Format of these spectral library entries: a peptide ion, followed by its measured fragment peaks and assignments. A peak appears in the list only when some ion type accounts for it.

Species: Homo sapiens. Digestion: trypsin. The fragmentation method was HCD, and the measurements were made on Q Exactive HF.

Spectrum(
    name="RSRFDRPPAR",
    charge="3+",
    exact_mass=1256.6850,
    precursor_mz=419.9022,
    masses=np.array([112.088, 120.081, 157.109, 158.093, 175.120, 220.635, 298.686, 322.668, 331.673, 343.207, 367.869, 401.210, 409.723, 413.900, 414.229, 423.235, 440.263, 533.782, 542.295, 542.791, 551.300, 579.332, 596.363, 645.308, 662.343]),
    heights=np.array([6, 3, 9, 2, 29, 3, 27, 3, 33, 2, 8, 7, 7, 27, 100, 2, 26, 4, 6, 7, 10, 3, 6, 5, 4]),
    ann=["imm R-NH3", "imm F", "y1-H2O", "y1-NH3", "y1", "y4^2", "y5^2", "b5-H2O^2", "b5^2", "y3", "y9^3", "b6-NH3^2", "b6^2", "precursor-H2O^3", "precursor-NH3^3", "y4-NH3", "y4", "b9-NH3^2", "b9^2", "y9-NH3^2", "y9^2", "y5-NH3", "y5", "b5-NH3", "b5"]
)
Assignment confidence: near certain, 99%

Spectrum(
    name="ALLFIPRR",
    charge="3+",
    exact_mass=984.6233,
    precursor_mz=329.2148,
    masses=np.array([70.066, 86.097, 112.088, 120.081, 157.134, 175.120, 185.129, 199.181, 214.640, 227.176, 233.166, 254.162, 261.160, 271.183, 344.717, 374.244, 401.259, 410.262, 411.248, 428.274, 457.802, 524.333, 541.359, 671.403, 688.428]),
    heights=np.array([6, 100, 4, 13, 54, 19, 11, 7, 10, 4, 24, 4, 16, 6, 25, 1, 90, 2, 11, 22, 15, 7, 6, 6, 5]),
    ann=["imm P", "imm L/I", "imm R-NH3", "imm F", "a2", "y1", "b2", "internal LL-CO", "y3^2", "internal LL", "internal LF-CO", "internal PR", "internal LF", "y4^2", "y5^2", "internal LLF", "y6^2", "y3-H2O", "y3-NH3", "y3", "y7^2", "y4-NH3", "y4", "y5-NH3", "y5"]
)
Assignment confidence: near certain, 99%